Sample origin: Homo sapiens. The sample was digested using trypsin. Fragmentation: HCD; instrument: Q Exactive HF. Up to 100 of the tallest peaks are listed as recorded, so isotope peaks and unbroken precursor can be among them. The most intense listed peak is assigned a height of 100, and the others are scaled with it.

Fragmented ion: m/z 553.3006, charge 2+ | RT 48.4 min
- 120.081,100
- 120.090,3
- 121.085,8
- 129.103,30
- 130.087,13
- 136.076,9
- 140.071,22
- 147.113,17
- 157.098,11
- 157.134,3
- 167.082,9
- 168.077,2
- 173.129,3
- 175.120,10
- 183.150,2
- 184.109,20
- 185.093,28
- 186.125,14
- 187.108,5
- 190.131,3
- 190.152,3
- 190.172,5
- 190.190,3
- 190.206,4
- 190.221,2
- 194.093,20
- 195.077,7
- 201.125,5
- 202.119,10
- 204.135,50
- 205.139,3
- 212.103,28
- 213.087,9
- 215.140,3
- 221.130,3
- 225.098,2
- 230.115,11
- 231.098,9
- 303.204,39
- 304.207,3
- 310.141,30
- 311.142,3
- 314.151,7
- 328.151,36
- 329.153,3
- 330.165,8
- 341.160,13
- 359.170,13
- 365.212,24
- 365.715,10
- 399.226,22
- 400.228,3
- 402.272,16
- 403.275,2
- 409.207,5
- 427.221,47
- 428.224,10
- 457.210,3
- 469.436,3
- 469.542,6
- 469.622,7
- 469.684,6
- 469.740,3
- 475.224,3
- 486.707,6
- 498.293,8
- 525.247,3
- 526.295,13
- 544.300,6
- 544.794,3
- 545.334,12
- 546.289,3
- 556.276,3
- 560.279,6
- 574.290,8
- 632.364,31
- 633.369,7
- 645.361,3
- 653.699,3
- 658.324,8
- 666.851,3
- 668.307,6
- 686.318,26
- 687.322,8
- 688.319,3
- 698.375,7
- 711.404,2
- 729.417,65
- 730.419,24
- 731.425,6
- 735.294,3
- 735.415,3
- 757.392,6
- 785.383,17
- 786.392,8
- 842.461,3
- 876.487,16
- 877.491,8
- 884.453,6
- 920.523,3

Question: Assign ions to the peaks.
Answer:
147.11,y1+ +K
204.14,y2+ +G
303.20,y3+ +V
402.27,y4+ +V
545.33,y5+ +E[Methyl]
632.36,y6+ +S
729.42,y7+ +P
365.21,y7++
876.49,y8+ +F
230.12,b2+ +QT
129.10,y1-H2O+
130.09,y1-NH3+
186.13,y2-H2O+
187.11,y2-NH3+
711.40,y7-H2O+
212.10,b2-H2O+
213.09,b2-NH3+
359.17,b3-H2O+
457.21,b4-NH3+
686.32,b6-H2O+
785.38,b7-H2O+
884.45,b8-H2O+
202.12,a2+
544.30,p-H2O++
157.10,internal-VG
167.08,internal-PS-H2O
185.09,internal-PS
231.10,internal-SE[Methyl]
310.14,internal-PSE[Methyl]-H2O
328.15,internal-PSE[Methyl]
330.17,internal-SE[Methyl]V
399.23,internal-E[Methyl]VVG
427.22,internal-PSE[Methyl]V
475.22,internal-FPSE[Methyl]
120.08,immonium F
121.09,immonium F 13C
205.14,y2+ 13C
304.21,y3+ 13C
311.14,internal-PSE[Methyl]-H2O 13C
329.15,internal-PSE[Methyl] 13C
365.72,y7++ 13C
400.23,internal-E[Methyl]VVG 13C
403.28,y4+ 13C
428.22,internal-PSE[Methyl]V 13C
633.37,y6+ 13C
687.32,b6-H2O+ 13C
688.32,b6-H2O+ 13C2
730.42,y7+ 13C
731.43,y7+ 13C2
786.39,b7-H2O+ 13C
877.49,y8+ 13C

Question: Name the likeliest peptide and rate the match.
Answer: QTFPSE[Methyl]VVGK
Probability correct: 90%

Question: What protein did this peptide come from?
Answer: Telomere-associated protein RIF1 (RIF1, Q5UIP0), residues 126 to 135.

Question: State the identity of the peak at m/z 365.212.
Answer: That's y7++ at m/z 365.212, in other words the last 7 residues (PSEVVGK), charge 2+.

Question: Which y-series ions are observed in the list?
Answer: y1, y2, y3, y4, y5, y6, y7 and y8.

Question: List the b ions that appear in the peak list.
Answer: b2.